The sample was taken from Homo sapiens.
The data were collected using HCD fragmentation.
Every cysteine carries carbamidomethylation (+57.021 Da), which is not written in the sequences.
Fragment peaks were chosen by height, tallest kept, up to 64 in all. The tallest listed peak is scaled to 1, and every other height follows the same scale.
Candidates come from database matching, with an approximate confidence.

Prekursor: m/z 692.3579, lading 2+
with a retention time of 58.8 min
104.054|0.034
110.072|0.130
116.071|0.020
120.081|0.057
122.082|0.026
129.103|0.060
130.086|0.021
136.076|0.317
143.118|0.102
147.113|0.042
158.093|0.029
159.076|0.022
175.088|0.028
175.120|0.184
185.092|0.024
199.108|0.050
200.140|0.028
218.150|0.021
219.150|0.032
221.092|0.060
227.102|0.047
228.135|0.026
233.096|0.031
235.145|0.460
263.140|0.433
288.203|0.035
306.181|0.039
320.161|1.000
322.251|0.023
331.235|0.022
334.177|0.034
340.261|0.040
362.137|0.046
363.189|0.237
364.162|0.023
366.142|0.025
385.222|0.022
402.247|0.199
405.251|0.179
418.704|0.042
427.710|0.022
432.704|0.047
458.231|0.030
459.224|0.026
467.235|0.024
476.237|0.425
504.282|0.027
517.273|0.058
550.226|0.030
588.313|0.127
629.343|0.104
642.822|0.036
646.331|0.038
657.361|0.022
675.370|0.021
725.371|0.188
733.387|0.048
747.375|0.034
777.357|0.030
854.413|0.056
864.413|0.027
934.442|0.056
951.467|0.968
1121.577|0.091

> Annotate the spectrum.
175.120,y1
288.203,y2
402.247,y3
517.273,y4
588.313,y5
725.371,y6
363.189,y6++
854.413,y7
427.710,y7++
951.467,y8
476.237,y8++
1121.577,y10
642.822,y11++
263.140,b2
320.161,b3
158.093,y1-NH3
385.222,y3-NH3
418.704,y7-H2O++
934.442,y8-NH3
467.235,y8-H2O++
235.145,a2
199.108,internal PE-CO
200.140,internal NL-CO
221.092,internal YG
227.102,internal PE
228.135,internal NL
334.177,internal YGI
364.162,internal PEH
550.226,internal PEHAD
110.072,H immonium
136.076,Y immonium

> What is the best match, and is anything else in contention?
VYGIPEHADNLR [99%]

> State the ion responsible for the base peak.
The ion b3 accounts for m/z 320.161: the first 3 residues (VYG), charge 1+.

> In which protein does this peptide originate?
Neutral alpha-glucosidase AB (GANAB, Q14697), residues 256 to 267.